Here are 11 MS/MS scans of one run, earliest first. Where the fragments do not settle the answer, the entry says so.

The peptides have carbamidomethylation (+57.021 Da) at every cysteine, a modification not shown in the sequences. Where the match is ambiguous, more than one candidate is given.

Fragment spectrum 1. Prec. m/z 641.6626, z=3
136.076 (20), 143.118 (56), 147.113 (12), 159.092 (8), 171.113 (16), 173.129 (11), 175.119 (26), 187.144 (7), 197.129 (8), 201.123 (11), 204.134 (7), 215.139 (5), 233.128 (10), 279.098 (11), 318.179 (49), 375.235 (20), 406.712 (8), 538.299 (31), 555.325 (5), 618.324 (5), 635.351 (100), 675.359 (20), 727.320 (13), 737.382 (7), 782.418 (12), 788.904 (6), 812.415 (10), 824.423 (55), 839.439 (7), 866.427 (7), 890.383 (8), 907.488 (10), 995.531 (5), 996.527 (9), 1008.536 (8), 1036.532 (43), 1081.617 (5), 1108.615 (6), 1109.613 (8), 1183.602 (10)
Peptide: no reliable match
A peptide near this m/z would explain some peaks: GGVSLRPGDGVIHSWLNR (3+, m/z 640.68): y(1) = 175.119; y(5) = 675.359; y(6) = 812.415; b(9) = 839.439; b(11) = 995.531; b(12) = 1108.615

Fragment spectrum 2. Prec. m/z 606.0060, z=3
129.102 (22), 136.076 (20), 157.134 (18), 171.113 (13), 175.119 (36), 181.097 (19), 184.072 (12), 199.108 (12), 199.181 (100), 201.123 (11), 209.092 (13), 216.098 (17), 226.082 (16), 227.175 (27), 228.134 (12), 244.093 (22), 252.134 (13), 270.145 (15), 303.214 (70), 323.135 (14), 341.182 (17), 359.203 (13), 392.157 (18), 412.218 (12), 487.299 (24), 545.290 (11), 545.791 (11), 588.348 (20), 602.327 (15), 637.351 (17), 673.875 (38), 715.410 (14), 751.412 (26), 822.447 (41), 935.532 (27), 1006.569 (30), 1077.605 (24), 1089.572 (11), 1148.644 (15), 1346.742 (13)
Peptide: unassigned
A peptide near this m/z would explain some peaks: EPNSIAICTLLDKPSR (3+, m/z 605.32): y(1) = 175.119; y(3) = 359.203; y(4) = 487.299; y(5) = 602.327; y(6) = 715.410; y(9) = 1089.572

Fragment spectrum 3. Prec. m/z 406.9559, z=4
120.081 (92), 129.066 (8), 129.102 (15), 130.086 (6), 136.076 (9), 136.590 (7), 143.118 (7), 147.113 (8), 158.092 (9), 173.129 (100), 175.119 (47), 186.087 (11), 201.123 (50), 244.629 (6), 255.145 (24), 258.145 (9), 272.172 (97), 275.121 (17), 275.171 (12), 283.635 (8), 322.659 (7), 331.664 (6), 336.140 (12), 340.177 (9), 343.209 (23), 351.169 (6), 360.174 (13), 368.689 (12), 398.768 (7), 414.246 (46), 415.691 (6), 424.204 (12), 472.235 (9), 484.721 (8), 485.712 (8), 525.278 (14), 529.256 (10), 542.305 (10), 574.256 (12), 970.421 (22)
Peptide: none found

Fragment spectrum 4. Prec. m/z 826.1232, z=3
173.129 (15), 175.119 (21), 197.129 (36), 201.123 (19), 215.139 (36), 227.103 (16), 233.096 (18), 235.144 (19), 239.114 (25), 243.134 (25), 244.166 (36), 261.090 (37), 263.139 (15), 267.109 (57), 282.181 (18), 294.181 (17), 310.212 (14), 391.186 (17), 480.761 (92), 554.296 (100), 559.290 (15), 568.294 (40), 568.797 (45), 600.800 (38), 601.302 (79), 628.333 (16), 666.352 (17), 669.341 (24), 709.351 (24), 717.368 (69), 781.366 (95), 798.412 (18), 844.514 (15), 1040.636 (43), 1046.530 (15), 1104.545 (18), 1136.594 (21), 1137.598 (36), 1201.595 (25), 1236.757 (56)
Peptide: no reliable match

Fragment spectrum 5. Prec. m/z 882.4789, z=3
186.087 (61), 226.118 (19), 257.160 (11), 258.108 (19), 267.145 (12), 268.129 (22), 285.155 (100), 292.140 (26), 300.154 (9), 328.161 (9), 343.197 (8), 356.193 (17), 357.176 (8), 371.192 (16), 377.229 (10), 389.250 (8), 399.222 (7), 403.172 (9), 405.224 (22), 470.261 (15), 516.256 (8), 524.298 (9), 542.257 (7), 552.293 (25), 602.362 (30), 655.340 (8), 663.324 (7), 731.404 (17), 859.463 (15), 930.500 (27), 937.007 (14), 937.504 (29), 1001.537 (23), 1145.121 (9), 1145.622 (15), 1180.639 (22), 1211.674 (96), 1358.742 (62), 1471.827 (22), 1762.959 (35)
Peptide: NAVAADLVQPGHIFPLAAQEGGVLTR via the M+1 peak (high)
Chemical formula: C118H190N34O35; Calculated monoisotopic mass: 2643.4133 Da; Residues the ladder does not order: N1-A2, A5-D6, V8-Q9, P10-H12, P15-L16, G21-V23, L24-R26
Assignments: b(2) = 186.087; QP internal = 226.118; a(3) = 257.160; QE internal = 258.108; b(3)-H2O = 267.145; b(3)-NH3 = 268.129; b(3) = 285.155; PGH internal = 292.140; ADL internal = 300.154; b(4) = 356.193; VAAD internal = 357.176; AADL internal = 371.192; y(3) = 389.250; ADLV internal = 399.222; PGHI internal = 405.224; b(6) = 542.257; PGHIF internal = 552.293; y(6) = 602.362; b(7) = 655.340; y(7) = 731.404; y(8) = 859.463; y(9) = 930.500; y(18)-H2O++ = 937.007; y(18)-NH3++ = 937.504; y(10) = 1001.537; y(22)++ = 1145.121; y(22)++ isotope = 1145.622; y(23)++ = 1180.639; y(12) = 1211.674; y(13) = 1358.742; y(14) = 1471.827; y(17) = 1762.959

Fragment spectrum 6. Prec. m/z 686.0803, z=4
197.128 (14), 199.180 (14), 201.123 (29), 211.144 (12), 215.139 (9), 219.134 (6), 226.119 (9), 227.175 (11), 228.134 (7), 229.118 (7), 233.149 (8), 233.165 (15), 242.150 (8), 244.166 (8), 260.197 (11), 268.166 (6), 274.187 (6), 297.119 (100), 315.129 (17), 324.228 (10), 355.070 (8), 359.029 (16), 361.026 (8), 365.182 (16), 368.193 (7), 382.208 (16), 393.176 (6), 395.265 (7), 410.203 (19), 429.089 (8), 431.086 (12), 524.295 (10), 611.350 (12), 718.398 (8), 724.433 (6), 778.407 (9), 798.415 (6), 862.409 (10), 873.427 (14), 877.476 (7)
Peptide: no peptide assigned

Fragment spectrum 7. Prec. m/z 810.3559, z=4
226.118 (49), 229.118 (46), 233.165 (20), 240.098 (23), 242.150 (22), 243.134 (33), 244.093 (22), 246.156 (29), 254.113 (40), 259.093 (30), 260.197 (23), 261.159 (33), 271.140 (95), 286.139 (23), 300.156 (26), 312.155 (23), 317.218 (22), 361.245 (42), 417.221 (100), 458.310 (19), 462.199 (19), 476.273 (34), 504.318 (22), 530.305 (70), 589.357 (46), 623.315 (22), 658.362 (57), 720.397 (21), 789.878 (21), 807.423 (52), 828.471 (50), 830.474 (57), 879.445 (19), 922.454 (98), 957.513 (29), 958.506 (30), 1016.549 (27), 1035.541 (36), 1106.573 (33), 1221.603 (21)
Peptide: no confident match

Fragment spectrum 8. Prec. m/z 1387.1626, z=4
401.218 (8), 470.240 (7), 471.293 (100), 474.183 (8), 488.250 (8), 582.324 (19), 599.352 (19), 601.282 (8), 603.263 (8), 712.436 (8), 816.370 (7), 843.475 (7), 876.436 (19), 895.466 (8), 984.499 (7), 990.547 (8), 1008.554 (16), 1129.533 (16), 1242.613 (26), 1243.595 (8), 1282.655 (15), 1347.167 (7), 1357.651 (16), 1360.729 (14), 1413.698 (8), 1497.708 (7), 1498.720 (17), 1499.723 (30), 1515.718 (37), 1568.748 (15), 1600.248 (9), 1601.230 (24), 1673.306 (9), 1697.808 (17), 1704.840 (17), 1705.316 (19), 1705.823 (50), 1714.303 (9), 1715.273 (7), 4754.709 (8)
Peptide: no confident match

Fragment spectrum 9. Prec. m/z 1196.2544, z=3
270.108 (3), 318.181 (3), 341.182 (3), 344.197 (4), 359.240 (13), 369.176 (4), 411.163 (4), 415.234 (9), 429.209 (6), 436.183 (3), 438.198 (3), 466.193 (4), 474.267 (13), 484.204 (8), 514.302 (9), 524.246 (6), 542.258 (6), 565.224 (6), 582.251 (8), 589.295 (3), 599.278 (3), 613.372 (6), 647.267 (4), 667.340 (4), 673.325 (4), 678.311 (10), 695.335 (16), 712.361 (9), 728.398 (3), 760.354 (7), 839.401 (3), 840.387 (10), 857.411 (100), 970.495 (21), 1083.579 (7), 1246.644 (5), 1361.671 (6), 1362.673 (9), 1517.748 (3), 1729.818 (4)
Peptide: no reliable match
A peptide near this m/z would explain some peaks: EANNLGIPVFAVVDTNSNPDGVDYIIPGNDDAIR (3+, m/z 1195.59): y(3) = 359.240; y(4) = 474.267; b(5) = 542.258; y(5) = 589.295; b(6) = 599.278; b(7) = 712.361; y(7) = 760.354; y(8) = 857.411; y(9) = 970.495; y(10) = 1083.579; y(11) = 1246.644; y(12) = 1361.671

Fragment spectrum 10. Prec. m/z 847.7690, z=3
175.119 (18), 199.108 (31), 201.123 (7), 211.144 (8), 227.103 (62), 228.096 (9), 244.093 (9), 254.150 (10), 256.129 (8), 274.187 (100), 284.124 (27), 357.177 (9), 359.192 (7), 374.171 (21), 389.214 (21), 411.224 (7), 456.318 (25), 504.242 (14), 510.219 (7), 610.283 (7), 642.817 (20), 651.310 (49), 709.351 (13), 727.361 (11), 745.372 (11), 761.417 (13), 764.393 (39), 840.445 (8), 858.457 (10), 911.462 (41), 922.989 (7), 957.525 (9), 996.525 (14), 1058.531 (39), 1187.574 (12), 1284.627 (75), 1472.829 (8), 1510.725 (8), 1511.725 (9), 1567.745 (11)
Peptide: no confident match

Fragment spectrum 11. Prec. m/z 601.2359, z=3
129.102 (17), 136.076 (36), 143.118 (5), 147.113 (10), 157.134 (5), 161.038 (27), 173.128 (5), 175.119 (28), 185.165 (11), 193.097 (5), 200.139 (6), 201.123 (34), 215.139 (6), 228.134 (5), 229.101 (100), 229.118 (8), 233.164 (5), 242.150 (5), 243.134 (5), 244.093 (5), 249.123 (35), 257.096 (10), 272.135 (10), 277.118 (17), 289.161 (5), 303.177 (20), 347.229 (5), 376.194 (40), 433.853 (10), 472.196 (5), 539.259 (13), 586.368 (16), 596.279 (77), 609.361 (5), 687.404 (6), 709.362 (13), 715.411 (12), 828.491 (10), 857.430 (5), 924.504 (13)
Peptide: unassigned

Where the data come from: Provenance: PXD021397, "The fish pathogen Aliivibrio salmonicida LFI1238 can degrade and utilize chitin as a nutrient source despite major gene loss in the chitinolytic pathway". Source organism: Aliivibrio salmonicida LFI1238. The sample: strain: LFI1238; medium: minimal medium with 1% beta-chitin as sole carbon source; time: mid-exponential phase. Peptides were generated by digestion with trypsin. The measurements used Q Exactive as the mass spectrometer and HCD for fragmentation.